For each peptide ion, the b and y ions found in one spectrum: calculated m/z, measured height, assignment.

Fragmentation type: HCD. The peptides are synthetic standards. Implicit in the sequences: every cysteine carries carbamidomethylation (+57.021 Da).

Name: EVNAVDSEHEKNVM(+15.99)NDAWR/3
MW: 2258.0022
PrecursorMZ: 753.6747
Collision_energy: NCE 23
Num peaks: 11
229.118 20 b2
343.161 10 b3
414.198 20 b4
513.267 10 b5
708.328 10 y11++
726.342 20 b13++
816.365 20 y13++
873.879 80 y14++
923.413 50 y15++
958.931 40 y16++
1015.953 100 y17++

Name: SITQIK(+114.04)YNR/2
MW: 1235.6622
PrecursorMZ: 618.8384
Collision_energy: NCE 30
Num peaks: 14
175.119 13 y1
201.123 47 b2
289.162 14 y2
302.171 13 b3
404.227 6 y5++
430.230 11 b4
452.225 37 y3
468.257 6 y6++
518.780 48 y7++
543.314 4 b5
694.363 80 y4
807.447 78 y5
935.506 44 y6
1036.553 100 y7

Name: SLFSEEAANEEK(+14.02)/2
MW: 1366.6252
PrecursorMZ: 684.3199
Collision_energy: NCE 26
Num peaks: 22
161.128 5 y1
201.123 55 b2
290.171 9 y2
348.192 24 b3
419.214 4 y3
435.224 9 b4
467.212 3 y8++
510.728 4 y9++
533.257 18 y4
564.266 5 b5
584.262 67 y10++
604.294 34 y5
640.804 3 y11++
675.331 66 y6
693.309 5 b6
764.346 3 b7
804.373 57 y7
835.383 1 b8
933.416 43 y8
1020.448 100 y9
1078.469 2 b10
1167.516 60 y10

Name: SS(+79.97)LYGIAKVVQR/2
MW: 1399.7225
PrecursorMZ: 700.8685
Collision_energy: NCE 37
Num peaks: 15
175.119 14 y1
255.038 2 b2
303.178 7 y2
350.727 5 y6++
402.246 17 y3
407.269 3 y7++
435.780 14 y8++
501.314 28 y4
517.311 19 y9++
573.853 2 y10++
629.409 39 y5
700.446 100 y6
813.531 22 y7
870.552 93 y8
1033.615 47 y9

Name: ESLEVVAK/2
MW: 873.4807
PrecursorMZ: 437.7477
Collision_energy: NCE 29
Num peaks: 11
147.113 37 y1
217.082 7 b2
218.150 75 y2
317.218 72 y3
329.710 13 y6++
330.166 5 b3
416.287 85 y4
545.329 100 y5
558.277 1 b5
658.413 37 y6
745.445 14 y7

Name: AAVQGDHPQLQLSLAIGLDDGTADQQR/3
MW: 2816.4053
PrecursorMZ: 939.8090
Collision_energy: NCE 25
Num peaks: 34
175.119 6 y1
242.150 5 b3
303.178 8 y2
431.236 14 y3
546.263 14 y4
573.289 13 b11++
588.268 7 y11++
617.300 17 y5
629.831 16 b12++
644.810 7 y12++
673.347 26 b13++
679.316 4 b7
718.348 9 y6
729.889 17 b14++
765.407 53 b15++
775.369 28 y7
776.369 9 b8
821.949 5 b16++
850.460 11 b17++
890.396 26 y8
904.427 4 b9
1005.423 59 y9
1017.511 8 b10
1118.507 32 y10
1145.570 10 b11
1175.529 100 y11
1258.654 10 b12
1288.613 29 y12
1345.686 4 b13
1359.650 14 y13
1458.770 12 b14
1529.807 17 b15
1559.766 4 y15
1642.891 7 b16

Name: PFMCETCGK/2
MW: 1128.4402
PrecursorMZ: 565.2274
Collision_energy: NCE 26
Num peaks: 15
147.113 3 y1
204.134 6 y2
245.128 52 b2
364.165 7 y3
376.169 10 b3
443.167 4 y7++
465.213 10 y4
516.701 6 y8++
536.200 4 b4
594.255 11 y5
665.242 3 b5
754.286 42 y6
766.290 2 b6
885.326 100 y7
1032.395 46 y8

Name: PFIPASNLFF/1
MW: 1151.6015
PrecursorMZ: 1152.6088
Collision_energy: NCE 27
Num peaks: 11
245.128 37 b2
313.155 5 y2
358.213 27 b3
455.265 37 b4
526.302 12 b5
627.314 1 y5
727.377 22 b7
795.404 100 y7
840.461 24 b8
908.488 11 y8
987.530 10 b9

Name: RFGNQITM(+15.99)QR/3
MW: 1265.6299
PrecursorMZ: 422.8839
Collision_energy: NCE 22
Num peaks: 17
175.119 2 y1
238.124 4 b4++
276.134 7 y4++
302.154 13 b5++
303.178 4 y2
304.177 4 b2
332.676 2 y5++
358.696 1 b6++
361.198 3 b3
409.219 5 b7++
450.213 11 y3
475.241 14 b4
546.766 1 b9++
551.261 100 y4
603.300 66 b5
664.345 13 y5
716.384 4 b6

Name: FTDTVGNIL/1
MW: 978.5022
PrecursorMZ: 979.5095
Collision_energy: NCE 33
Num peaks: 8
245.186 11 y2
249.123 63 b2
364.150 56 b3
465.198 100 b4
564.266 20 b5
621.288 23 b6
735.331 38 b7
848.415 39 b8

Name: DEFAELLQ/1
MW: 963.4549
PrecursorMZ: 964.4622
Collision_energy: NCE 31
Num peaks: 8
147.076 46 y1
245.077 76 b2
260.160 35 y2
373.245 7 y3
392.145 99 b3
463.182 85 b4
592.225 100 b5
705.309 41 b6

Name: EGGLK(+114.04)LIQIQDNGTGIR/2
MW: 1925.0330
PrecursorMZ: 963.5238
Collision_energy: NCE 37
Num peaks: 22
175.119 27 y1
187.071 1 b2
244.093 18 b3
288.203 8 y2
345.224 7 y3
357.177 10 b4
446.272 5 y4
503.294 14 y5
599.315 14 b5
617.337 89 y6
655.359 3 b11++
712.399 10 b6
732.363 24 y7
825.483 2 b7
860.422 52 y8
953.541 2 b8
973.506 61 y9
1101.565 89 y10
1214.649 100 y11
1309.711 2 b11
1327.733 79 y12
1569.871 10 y13

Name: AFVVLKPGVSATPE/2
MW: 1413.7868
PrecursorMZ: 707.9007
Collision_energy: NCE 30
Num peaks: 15
148.060 5 y1
219.113 16 b2
245.113 100 y2
318.181 20 b3
346.161 5 y3
417.250 14 b4
530.334 9 b5
757.373 6 y8
885.468 5 y9
911.571 2 b9
998.552 4 y10
1069.641 3 b11
1097.620 4 y11
1170.688 11 b12
1196.688 2 y12

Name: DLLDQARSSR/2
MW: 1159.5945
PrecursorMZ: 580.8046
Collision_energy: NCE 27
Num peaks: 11
175.119 10 y1
229.118 12 b2
342.202 3 b3
349.183 5 y3
352.694 83 y6++
410.207 4 y7++
466.749 6 y8++
523.291 100 y9++
812.426 3 b7
819.407 2 y7
986.490 6 b9